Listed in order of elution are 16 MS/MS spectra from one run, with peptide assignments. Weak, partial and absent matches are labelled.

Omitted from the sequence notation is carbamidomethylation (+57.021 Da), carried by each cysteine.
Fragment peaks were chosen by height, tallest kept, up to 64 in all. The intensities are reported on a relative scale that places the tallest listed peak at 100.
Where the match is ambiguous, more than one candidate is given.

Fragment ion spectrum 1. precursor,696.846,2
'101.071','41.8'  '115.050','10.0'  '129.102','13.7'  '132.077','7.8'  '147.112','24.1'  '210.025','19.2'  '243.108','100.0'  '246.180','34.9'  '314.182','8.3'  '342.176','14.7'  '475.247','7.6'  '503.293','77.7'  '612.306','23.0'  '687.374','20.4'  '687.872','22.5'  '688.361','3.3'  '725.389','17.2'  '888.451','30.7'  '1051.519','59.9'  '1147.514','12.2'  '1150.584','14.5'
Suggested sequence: GGQVYYLHNDVK (0.99)
Ion assignments: 243.108 (b3) | 1051.519 (y8) | 101.071 (Q immonium) | 246.180 (y2) | 888.451 (y7) | 147.112 (y1) | 612.306 (y5) | 725.389 (y6) | 342.176 (b4) | 1150.584 (y9) | 129.102 (y1-18) | 1147.514 (b10) | 115.050 (b2) | 314.182 (a4) | 475.247 (y4)

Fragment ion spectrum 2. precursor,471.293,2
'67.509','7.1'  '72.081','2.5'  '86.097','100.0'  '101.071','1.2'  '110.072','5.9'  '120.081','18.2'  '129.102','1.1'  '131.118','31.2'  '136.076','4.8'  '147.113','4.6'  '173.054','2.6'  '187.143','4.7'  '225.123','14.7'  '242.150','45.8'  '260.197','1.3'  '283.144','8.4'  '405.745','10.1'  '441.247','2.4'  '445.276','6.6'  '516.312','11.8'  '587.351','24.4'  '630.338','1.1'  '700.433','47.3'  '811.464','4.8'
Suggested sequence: LQLAAGQLK (0.99)
Ion assignments: 86.097 (L/I immonium) | 700.433 (y7) | 242.150 (b2) | 587.351 (y6) | 225.123 (b2-17) | 516.312 (y5) | 445.276 (y4) | 811.464 (y8-17) | 147.113 (y1) | 260.197 (y2) | 101.071 (Q immonium) | 129.102 (y1-18)

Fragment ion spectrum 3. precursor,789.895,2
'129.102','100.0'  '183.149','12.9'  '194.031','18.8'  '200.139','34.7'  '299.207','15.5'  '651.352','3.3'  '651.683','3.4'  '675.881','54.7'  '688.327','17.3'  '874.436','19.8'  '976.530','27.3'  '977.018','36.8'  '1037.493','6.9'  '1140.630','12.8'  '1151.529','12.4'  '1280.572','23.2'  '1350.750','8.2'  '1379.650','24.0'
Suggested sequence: AKVENYSVSYSGFK (0.90)
Ion assignments: 129.102 (y1-18) | 200.139 (b2) | 1379.650 (y12) | 1280.572 (y11) | 874.436 (y8) | 688.327 (y6) | 299.207 (b3) | 1151.529 (y10) | 1037.493 (y9)

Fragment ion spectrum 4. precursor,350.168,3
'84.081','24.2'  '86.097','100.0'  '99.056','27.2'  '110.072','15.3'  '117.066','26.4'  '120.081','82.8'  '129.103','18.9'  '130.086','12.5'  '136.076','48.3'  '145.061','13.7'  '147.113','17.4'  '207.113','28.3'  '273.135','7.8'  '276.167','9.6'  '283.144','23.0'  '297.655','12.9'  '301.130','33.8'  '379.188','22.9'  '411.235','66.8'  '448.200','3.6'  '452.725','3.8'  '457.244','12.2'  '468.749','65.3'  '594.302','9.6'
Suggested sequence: GSFYHYFK (0.99)
Ion assignments: 120.081 (F immonium) | 136.076 (Y immonium) | 301.130 (int. YH) | 117.066 (a2) | 84.081 (K-17 immonium) | 379.188 (y5(2+)) | 129.103 (y1-18) | 147.113 (y1) | 110.072 (H immonium) | 145.061 (b2) | 297.655 (y4(2+)) | 130.086 (y1-17) | 457.244 (y3) | 594.302 (y4) | 273.135 (int. YH-28) | 452.725 (y6(2+)) | 448.200 (int. FYH)

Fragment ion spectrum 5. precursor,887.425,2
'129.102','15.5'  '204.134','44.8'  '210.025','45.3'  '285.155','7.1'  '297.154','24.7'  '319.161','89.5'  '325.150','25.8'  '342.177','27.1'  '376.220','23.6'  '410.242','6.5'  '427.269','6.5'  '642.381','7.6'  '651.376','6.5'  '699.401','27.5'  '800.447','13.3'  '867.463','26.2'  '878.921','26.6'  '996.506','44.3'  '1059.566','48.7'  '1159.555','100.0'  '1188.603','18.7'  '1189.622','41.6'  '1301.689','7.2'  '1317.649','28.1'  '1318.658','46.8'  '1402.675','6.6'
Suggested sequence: LSGNGWYETDFKTGAK (0.90)
Ion assignments: 1159.555 (y10) | 996.506 (y9) | 878.921 (precursor-17(2+)) | 867.463 (y8) | 376.220 (y4) | 129.102 (y1-18) | 1402.675 (y12) | 651.376 (y6)

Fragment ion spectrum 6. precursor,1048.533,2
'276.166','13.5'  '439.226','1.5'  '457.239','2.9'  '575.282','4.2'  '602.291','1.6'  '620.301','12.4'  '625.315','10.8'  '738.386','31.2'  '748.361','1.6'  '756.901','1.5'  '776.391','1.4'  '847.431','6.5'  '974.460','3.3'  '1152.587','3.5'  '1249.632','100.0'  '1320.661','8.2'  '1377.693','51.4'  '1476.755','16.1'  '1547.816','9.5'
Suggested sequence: VYSQAAVGAPPMSVPHLDTR (0.90)
Ion assignments: 1249.632 (y11) | 1377.693 (y13) | 738.386 (y6) | 1476.755 (y14) | 276.166 (y2) | 620.301 (b6) | 625.315 (y11(2+)) | 1320.661 (y12) | 847.431 (b9) | 1152.587 (y10) | 602.291 (b6-18) | 776.391 (b8)

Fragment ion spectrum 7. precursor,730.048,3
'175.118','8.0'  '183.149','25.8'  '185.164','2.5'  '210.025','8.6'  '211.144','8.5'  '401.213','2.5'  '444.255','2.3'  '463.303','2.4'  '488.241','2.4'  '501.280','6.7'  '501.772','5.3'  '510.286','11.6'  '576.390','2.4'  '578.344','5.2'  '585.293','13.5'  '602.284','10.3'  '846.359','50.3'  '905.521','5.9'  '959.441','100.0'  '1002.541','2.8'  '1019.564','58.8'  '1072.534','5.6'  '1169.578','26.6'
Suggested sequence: VLIHINNTNPILDENSPER (0.99)
Ion assignments: 959.441 (y8) | 1019.564 (b9) | 846.359 (y7) | 1169.578 (y10) | 183.149 (int. PI-28) | 585.293 (y10(2+)) | 510.286 (b9(2+)) | 602.284 (y5) | 211.144 (int. PI) | 175.118 (y1) | 501.280 (b9-18(2+)) | 905.521 (b8) | 1072.534 (y9) | 501.772 (b9-17(2+)) | 1002.541 (b9-17) | 401.213 (y3) | 185.164 (a2) | 463.303 (b4) | 488.241 (y4) | 576.390 (b5) | 444.255 (b8-18(2+))

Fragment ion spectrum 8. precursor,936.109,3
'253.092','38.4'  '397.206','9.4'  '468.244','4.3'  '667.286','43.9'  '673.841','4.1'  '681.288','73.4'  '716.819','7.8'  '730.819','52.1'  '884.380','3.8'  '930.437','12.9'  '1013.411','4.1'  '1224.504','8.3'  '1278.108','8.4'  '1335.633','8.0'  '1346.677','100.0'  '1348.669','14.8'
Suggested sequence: HDVQCMIEGPGHVPMQLIKENMDK (0.90)
Ion assignments: 1346.677 (y11) | 681.288 (b12(2+)) | 730.819 (b13(2+)) | 253.092 (b2) | 930.437 (precursor-17(3+)) | 397.206 (int. IEGP) | 1224.504 (b11) | 673.841 (y11(2+)) | 1013.411 (b8) | 884.380 (b7)

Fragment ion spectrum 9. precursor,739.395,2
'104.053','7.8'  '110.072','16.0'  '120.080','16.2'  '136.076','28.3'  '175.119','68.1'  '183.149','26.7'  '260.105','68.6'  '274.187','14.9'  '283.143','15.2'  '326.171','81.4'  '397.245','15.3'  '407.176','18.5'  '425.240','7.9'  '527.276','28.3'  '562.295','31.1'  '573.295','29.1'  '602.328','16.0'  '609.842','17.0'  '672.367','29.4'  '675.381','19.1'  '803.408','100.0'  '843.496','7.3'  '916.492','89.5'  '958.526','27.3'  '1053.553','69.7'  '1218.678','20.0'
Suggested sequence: MQFLDKLAQEVR (0.99)
Ion assignments: 260.105 (b2) | 175.119 (y1) | 958.526 (y8) | 1218.678 (y10) | 407.176 (b3) | 609.842 (y10(2+)) | 120.080 (F immonium) | 602.328 (y5) | 274.187 (y2) | 104.053 (M immonium) | 843.496 (y7)

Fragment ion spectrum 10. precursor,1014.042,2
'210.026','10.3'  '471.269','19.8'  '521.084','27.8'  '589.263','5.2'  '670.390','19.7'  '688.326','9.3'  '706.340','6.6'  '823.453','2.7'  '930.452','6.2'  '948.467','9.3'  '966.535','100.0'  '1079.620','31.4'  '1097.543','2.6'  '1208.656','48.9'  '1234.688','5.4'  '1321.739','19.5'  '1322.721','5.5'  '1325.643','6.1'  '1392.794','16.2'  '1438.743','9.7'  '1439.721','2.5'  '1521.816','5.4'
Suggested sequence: LGTYAEAIELPAQPIVEGR (0.90)
Ion assignments: 966.535 (y9) | 1208.656 (y11) | 1079.620 (y10) | 670.390 (y6) | 1321.739 (y12) | 1392.794 (y13) | 948.467 (b9) | 688.326 (b7-18) | 706.340 (b7) | 930.452 (b9-18) | 1521.816 (y14)

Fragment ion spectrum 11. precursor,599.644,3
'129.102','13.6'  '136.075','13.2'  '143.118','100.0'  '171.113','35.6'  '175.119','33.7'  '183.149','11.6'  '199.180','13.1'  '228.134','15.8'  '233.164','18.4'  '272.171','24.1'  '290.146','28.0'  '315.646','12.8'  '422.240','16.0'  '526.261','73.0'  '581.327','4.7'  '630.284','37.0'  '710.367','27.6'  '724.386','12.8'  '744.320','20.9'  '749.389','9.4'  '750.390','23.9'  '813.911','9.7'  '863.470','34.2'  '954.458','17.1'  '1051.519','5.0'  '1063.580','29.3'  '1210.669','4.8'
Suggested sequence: LFSDIGLPPINPQDDR (0.90)
Ion assignments: 526.261 (y9(2+)) | 630.284 (y5) | 175.119 (y1) | 290.146 (y2) | 744.320 (y6) | 233.164 (a2) | 954.458 (y8) | 422.240 (int. PPIN) | 315.646 (y5(2+)) | 1051.519 (y9)

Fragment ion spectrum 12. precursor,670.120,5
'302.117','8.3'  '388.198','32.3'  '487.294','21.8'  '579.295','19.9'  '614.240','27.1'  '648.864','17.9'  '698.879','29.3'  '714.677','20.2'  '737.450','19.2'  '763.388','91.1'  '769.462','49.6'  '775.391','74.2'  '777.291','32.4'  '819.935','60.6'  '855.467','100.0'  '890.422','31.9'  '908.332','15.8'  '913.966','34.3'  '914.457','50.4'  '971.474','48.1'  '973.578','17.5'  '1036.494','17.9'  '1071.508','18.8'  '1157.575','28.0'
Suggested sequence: IAIPPMCQYMAEDGMINDWHHVHLAGLAR (0.90)
Ion assignments: 763.388 (y13(2+)) | 819.935 (y14(2+)) | 971.474 (y17(2+)) | 913.966 (y16(2+)) | 614.240 (int. PPMCQ) | 487.294 (y5) | 714.677 (y19(3+)) | 737.450 (y7) | 1071.508 (y19(2+)) | 648.864 (y11(2+)) | 973.578 (y9)

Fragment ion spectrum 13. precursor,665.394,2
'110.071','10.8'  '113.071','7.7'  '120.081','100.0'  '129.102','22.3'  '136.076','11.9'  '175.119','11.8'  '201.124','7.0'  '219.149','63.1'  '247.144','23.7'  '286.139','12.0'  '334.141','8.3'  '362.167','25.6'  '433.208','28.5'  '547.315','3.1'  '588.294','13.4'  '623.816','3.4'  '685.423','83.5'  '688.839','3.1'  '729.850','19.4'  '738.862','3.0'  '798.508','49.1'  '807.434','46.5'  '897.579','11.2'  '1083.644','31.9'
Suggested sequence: VFDAVLPLLNTK (0.90)
Ion assignments: 120.081 (F immonium) | 685.423 (y6) | 219.149 (a2) | 798.508 (y7) | 1083.644 (y10) | 433.208 (b4) | 362.167 (b3) | 247.144 (b2) | 129.102 (y1-18) | 286.139 (int. DAV) | 897.579 (y8) | 334.141 (int. FDA)

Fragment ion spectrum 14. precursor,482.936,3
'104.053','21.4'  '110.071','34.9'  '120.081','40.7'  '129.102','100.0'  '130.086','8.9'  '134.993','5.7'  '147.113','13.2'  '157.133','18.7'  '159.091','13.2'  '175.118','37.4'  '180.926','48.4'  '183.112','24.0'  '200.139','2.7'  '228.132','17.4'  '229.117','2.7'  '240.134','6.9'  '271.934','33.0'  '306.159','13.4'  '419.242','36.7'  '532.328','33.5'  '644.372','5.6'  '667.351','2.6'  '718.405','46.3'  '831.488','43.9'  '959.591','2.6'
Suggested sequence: LNMEKLWLLMR (0.99)
Ion assignments: 718.405 (y5) | 831.488 (y6) | 175.118 (y1) | 419.242 (y3) | 532.328 (y4) | 104.053 (M immonium) | 228.132 (b2) | 306.159 (y2) | 159.091 (W immonium) | 200.139 (a2) | 959.591 (y7) | 667.351 (y10(2+))

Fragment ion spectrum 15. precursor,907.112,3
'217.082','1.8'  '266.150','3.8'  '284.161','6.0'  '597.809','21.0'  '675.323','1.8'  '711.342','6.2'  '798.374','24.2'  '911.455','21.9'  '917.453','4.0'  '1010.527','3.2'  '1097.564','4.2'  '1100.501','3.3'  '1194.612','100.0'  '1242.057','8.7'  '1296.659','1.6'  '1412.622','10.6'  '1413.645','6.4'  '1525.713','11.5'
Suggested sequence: SELKWFEAGCFGIPSVLSSTANYR (0.90)
Ion assignments: 1194.612 (y11) | 798.374 (y7) | 911.455 (y8) | 597.809 (y11(2+)) | 1525.713 (b13) | 1412.622 (b12) | 711.342 (y6) | 284.161 (int. PSV) | 1097.564 (y10) | 266.150 (int. PSV-18) | 1010.527 (y9) | 217.082 (b2)

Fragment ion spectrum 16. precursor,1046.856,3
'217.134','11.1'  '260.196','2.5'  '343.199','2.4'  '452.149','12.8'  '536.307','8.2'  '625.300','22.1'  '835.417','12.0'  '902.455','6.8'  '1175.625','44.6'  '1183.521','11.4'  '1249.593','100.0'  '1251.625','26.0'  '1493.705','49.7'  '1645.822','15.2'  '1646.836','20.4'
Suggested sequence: LTQIGLKEEYPGTTNPFPWMSEIMDLK (0.60)
Ion assignments: 1249.593 (y10) | 1493.705 (y12) | 1175.625 (b10) | 625.300 (y10(2+)) | 1646.836 (b15 isotope) | 1645.822 (b15) | 835.417 (y7) | 260.196 (y2) | 343.199 (b3)

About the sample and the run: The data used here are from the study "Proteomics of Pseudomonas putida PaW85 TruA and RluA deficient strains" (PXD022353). Sampled organism(s): Pseudomonas putida KT2440. The study asks how loss of the tRNA pseudouridine synthases TruA or RluA changes the proteome of Pseudomonas putida, in relation to an elevated mutation frequency. Wild-type, truA deletion and rluA deletion strains were grown in three independent cultures each to mid-log phase and compared by label-free whole-cell proteomics. Recorded for this sample: strain: PaW85 (KT2440 isogenic); material: whole cells; genotype: wild type; medium: M9 glucose + casamino acids; time: mid-log phase. Digestion protease: trypsin. Which instrument? LTQ Orbitrap XL.